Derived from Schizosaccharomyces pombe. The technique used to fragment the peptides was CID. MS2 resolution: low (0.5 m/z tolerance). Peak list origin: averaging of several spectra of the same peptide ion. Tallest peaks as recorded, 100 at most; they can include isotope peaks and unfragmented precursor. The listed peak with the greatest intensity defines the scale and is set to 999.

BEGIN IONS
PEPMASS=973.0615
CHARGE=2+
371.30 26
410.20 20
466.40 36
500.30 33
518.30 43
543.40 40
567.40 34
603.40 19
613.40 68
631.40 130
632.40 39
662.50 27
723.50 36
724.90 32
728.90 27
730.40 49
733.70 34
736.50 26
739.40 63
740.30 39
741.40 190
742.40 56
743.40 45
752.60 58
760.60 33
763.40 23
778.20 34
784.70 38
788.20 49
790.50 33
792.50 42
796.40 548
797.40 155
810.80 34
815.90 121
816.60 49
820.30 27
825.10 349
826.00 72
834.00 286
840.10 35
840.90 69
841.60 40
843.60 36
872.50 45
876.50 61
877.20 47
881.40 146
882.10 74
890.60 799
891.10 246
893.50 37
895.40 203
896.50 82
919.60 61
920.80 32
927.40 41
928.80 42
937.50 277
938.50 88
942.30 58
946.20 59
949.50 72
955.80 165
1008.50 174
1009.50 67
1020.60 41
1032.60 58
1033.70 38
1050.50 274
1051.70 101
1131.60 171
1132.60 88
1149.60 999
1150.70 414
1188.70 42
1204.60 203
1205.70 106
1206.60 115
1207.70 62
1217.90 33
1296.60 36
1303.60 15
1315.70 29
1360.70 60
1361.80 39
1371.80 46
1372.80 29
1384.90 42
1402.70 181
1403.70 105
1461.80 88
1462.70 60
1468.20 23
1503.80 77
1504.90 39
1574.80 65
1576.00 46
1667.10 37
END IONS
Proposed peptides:
1. EAGIITRPVLVGPVTYLF [secure]
Share of listed intensity explained: 68%; Protein match: Probable 5-methyltetrahydropteroyltriglutamate--homocysteine methyltransferase (met26, Q9UT19); Location: 156-173
Assigned peaks:
y6 739.40
y7 796.40
y8 895.40
y9 1008.50
y11 1204.60
y12 1360.70
y13 1461.80
y14 1574.80
b7 741.40
b9 937.50
b10 1050.50
b11 1149.60
b12 1206.60
b13 1303.60
b14 1402.70
b15 1503.80
b16 2+ 834.00
b17 2+ 890.60
b8-H2O 820.30
b10-H2O 1032.60
b11-H2O 1131.60
b12-H2O 1188.70
b16-H2O 2+ 825.10
y6 isotope 740.30
b7 isotope 742.40
y7 isotope 797.40
y8 isotope 896.50
b9 isotope 938.50
y9 isotope 1009.50
b10-H2O isotope 1033.70
b10 isotope 1051.70
b11 isotope 1150.70
y11 isotope 1205.70
b12 isotope 1207.70
y12 isotope 1361.80
b14 isotope 1403.70
y13 isotope 1462.70
b15 isotope 1504.90
y14 isotope 1576.00